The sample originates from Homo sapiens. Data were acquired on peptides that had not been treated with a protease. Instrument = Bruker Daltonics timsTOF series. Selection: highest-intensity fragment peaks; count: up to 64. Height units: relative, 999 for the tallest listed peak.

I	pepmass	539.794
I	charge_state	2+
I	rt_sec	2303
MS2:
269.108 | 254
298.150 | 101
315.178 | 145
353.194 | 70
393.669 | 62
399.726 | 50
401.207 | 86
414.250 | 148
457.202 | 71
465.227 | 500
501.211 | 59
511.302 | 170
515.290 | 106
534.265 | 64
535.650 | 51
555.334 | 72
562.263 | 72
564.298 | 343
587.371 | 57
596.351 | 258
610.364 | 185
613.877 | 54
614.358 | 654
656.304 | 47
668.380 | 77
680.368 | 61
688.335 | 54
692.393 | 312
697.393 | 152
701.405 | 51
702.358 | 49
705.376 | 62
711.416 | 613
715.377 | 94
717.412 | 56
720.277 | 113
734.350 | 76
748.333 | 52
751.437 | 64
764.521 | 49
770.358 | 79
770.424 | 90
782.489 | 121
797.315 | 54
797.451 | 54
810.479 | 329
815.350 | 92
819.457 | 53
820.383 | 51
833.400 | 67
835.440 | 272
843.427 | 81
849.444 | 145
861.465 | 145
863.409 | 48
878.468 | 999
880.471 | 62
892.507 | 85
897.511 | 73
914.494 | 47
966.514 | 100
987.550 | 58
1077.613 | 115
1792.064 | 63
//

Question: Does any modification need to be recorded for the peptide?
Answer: No, none to report.

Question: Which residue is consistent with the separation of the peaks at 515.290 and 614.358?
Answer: Difference 99.068, in line with valine (V) (residue mass 99.068).

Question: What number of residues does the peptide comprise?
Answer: The peptide has 9 residues.

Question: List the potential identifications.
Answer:
- SIWKVPVSY, probability 0.99

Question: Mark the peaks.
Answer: 269.108 y2, 465.227 y4, 564.298 y5, 692.393 y6, 878.468 y7, 515.290 b4, 614.358 b5, 711.416 b6, 810.479 b7, 897.511 b8, 596.351 b5-H2O, 880.471 b8-NH3, 782.489 a7, 315.178 internal WK, 414.250 internal WKV, 511.302 internal WKVP

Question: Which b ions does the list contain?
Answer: b4, b5, b6, b7 and b8.

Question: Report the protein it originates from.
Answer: Solute carrier family 35 member E1 (SLC35E1, Q96K37), residues 129 to 137.

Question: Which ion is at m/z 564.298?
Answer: m/z 564.298 is due to y5, that is, the last 5 residues (VPVSY), charge 1+.

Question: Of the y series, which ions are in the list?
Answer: y2, y4, y5, y6 and y7.